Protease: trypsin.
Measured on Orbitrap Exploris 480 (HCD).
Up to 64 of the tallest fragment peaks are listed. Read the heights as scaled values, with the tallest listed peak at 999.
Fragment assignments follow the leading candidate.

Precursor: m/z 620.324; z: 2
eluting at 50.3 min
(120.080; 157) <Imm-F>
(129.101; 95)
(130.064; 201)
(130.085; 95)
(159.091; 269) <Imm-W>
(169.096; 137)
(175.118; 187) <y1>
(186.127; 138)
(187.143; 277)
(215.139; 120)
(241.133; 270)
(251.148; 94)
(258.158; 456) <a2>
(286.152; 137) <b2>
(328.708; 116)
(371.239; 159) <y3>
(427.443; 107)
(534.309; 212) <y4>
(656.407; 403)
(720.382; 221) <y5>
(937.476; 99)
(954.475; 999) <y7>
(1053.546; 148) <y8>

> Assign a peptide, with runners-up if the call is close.
* WVSFWYPVR (fairly confident, 90%)

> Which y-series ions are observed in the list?
y1, y3, y4, y5, y7 and y8.

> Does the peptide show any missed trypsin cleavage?
Zero.

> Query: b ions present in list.
b2.